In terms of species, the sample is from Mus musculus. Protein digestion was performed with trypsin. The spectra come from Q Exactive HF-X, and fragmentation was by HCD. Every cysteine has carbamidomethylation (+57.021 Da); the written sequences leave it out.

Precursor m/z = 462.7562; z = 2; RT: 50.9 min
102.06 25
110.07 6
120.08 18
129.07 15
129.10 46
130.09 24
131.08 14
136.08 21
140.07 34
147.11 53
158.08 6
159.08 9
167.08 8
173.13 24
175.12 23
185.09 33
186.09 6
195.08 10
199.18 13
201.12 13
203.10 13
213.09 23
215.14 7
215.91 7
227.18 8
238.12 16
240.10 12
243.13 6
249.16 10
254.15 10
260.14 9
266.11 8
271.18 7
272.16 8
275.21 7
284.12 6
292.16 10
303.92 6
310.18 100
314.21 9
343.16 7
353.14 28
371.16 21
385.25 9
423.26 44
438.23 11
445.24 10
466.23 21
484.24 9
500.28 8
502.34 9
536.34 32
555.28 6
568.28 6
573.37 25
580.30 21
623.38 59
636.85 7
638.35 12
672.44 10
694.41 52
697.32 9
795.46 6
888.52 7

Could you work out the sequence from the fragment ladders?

The 2+ precursor at m/z 462.7562 corresponds to a neutral mass of 923.498 Da.

The y series goes from the C-terminus, and its starting value is water plus a proton (19.018):
y1 147.11: +128.09 = K
y2 310.18: +163.07 = Y
y3 423.26: +113.08 = L/I
y4 536.34: +113.08 = L/I
y5 623.38: +87.04 = S
y6 694.41: +71.03 = A
y7 795.46: +101.05 = T
Final y -> MH+: 129.05 = E

The matched peptide is ETASLIYK, calculated mass 923.496 Da. The ladders do not distinguish L from I.

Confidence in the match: firm, 99%
Peak identities: 147.11 (y(1)); 310.18 (y(2)); 423.26 (y(3)); 536.34 (y(4)); 623.38 (y(5)); 694.41 (y(6)); 795.46 (y(7)); 129.10 (y(1)-H2O); 130.09 (y(1)-NH3); 292.16 (y(2)-H2O); 213.09 (b(2)-H2O); 284.12 (b(3)-H2O); 371.16 (b(4)-H2O); 484.24 (b(5)-H2O); 102.06 (a(1)); 203.10 (a(2)); 131.08 (internal-AS-CO); 159.08 (internal-AS); 173.13 (internal-SL-CO); 199.18 (internal-LI-CO); 201.12 (internal-SL); 227.18 (internal-LI); 254.15 (internal-ASL-H2O); 272.16 (internal-ASL); 314.21 (internal-SLI); 385.25 (internal-ASLI); 136.08 (immonium Y)
Probably co-isolated: QQIESEVANLKK (3+), giving 275.21 (y(2)); 502.34 (y(4)); 573.37 (y(5)); 672.44 (y(6)); 888.52 (y(8))